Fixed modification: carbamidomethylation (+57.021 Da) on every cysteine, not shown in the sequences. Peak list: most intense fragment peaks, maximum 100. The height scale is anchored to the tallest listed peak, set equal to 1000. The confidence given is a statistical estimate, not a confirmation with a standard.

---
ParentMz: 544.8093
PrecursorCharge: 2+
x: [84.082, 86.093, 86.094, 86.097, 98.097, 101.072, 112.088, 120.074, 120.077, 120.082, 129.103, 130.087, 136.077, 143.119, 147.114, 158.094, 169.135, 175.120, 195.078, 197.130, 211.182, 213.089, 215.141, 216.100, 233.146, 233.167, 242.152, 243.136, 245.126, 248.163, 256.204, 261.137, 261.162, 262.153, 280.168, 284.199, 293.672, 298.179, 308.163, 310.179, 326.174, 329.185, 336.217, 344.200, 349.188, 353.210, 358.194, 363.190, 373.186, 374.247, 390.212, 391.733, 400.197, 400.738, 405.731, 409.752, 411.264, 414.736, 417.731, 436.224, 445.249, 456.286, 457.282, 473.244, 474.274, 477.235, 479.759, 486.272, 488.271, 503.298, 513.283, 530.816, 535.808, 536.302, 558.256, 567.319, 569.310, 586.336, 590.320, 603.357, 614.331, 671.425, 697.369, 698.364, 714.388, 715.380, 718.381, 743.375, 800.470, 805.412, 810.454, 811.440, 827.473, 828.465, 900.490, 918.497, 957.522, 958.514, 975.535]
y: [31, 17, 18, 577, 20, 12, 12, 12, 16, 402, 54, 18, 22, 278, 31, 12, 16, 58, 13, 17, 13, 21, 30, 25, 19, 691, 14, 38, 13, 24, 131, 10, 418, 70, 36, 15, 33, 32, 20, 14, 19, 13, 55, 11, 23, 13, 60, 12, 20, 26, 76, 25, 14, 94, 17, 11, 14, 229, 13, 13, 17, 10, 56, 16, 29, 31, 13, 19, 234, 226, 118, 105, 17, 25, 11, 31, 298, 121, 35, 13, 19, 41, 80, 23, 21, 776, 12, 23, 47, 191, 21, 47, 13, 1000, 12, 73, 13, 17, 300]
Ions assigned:
175.120 y1
503.298 y4
715.380 y6
358.194 y6++
828.465 y7
414.736 y7++
261.162 b2
374.247 b3
158.094 y1-NH3
486.272 y4-NH3
697.369 y6-H2O
349.188 y6-H2O++
810.454 y7-H2O
811.440 y7-NH3
405.731 y7-H2O++
233.167 a2
535.808 p-H2O++
536.302 p-NH3++
213.089 int N[Deamidated]P
216.100 int TN
326.174 int IN[Deamidated]P
329.185 int TNL
86.097 L/I immonium
112.088 R-NH3 immonium
120.082 F immonium
698.364 y6-H2O iso1
First choice: FLIN[Deamidated]PTNLR (confidence 90%)
Mods: deamidation on N4
Chemical formula: C50H81N13O14
Error: +1.3 ppm
Matched intensity: 59%
Measured neutral mass: 1087.604 Da
Residues whose order the peaks leave open: F1-L2, N4-P5, T6-L8

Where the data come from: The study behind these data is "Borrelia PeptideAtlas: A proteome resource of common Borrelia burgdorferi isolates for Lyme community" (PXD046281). Sample source (organism): Borreliella burgdorferi. Conditions of this sample: run type: fraction series; strain: B31-5A4; extract: total proteome, high pH reversed-phase fractionation; fraction: fraction 13.